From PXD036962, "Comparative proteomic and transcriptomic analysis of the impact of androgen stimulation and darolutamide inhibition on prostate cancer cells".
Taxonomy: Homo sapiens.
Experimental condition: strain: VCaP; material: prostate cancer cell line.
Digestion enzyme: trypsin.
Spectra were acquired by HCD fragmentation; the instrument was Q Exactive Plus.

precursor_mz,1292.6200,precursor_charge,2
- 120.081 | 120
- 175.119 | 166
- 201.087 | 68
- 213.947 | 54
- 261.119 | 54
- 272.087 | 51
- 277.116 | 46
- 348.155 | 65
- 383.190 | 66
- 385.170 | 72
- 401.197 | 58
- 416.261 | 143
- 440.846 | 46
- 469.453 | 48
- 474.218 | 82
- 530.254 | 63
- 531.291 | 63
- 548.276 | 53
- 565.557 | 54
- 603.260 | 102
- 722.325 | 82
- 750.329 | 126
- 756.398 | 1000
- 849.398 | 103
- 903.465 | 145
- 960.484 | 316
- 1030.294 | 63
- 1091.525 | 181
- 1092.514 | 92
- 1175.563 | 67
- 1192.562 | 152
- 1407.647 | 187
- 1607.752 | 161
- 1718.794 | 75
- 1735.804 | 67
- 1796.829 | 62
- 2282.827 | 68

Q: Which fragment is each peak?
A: y6 = 756.40 | y8 = 960.48 | y12 = 1407.65 | y9 = 1091.53 | y1 = 175.12 | y10 = 1192.56 | y7 = 903.47 | y3 = 416.26 | b7 = 750.33 | Imm-F = 120.08 | b8 = 849.40 | b6 = 603.26 | b5 = 474.22 | y15-NH3 = 1718.79 | b4-H2O = 385.17 | internal-AE = 201.09 | internal-AEF = 348.16 | y4 = 531.29 | b3-H2O = 272.09 | internal-EF = 277.12

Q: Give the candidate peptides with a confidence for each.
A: N[Deamidated]SSLAEFVQSLSQTMGFPQDQIR (confidence 0.98)

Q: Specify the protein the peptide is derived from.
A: Ubiquitin carboxyl-terminal hydrolase 7 (USP7, Q93009), residues 599 to 621.

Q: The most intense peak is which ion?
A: m/z 756.398 corresponds to y6, i.e. the last 6 residues (PQDQIR), charge 1+.

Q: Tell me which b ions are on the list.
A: b5, b6, b7 and b8.

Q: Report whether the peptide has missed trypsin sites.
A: Zero.